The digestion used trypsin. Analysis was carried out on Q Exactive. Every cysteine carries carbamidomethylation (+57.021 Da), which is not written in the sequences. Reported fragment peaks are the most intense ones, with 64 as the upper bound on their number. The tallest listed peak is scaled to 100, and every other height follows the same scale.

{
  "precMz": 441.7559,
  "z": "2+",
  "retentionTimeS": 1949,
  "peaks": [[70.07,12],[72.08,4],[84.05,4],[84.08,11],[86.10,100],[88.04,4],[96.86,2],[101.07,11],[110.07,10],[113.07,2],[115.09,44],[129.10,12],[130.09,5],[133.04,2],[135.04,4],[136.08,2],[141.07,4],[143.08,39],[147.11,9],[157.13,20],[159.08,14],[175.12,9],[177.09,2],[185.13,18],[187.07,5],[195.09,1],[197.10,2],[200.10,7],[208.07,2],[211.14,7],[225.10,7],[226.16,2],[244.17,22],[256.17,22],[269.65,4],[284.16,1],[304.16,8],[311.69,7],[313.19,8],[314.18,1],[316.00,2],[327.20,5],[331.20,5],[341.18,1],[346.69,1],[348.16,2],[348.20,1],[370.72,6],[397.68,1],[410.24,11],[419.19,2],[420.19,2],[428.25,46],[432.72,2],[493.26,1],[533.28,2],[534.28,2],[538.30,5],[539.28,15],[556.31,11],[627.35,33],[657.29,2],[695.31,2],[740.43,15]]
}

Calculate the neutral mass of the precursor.
881.497 Da [(m/z − 1.00728) × 2].

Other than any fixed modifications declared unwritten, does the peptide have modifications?
No, none to report.

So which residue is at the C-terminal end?
K, lysine.

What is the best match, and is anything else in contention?
AALAQPSPK
Confidence: secure, 99%
Not ruled out: -

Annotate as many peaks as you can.
86.10 (imm L/I); 428.25 (y4); 115.09 (a2); 143.08 (b2); 627.35 (y6); 244.17 (y2); 256.17 (b3); 157.13 (int(AL-CO)); 185.13 (int(AL)); 539.28 (y5-NH3); 740.43 (y7); 70.07 (imm P); 129.10 (y1-H2O); 410.24 (y4-H2O); 556.31 (y5); 101.07 (imm Q); 84.08 (imm K-NH3); 147.11 (y1); 313.19 (y3-H2O); 200.10 (int(AQ)); 370.72 (y7++); 130.09 (y1-NH3); 538.30 (y5-H2O); 331.20 (y3); 327.20 (b4); 84.05 (imm Q-NH3); 269.65 (y5-H2O++); 226.16 (y2-H2O); 314.18 (y6++)

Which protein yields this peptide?
Uncharacterized protein (CAZ10_16725, A0A2C9WX51), residues 91 to 99.

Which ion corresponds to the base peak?
You are looking at imm L/I at m/z 86.10, which corresponds to the immonium ion of leucine or isoleucine.

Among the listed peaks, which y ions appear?
y1, y2, y3, y4, y5, y6 and y7.

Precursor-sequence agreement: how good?
We calculate m/z 441.7558, so the error is +0.2 ppm.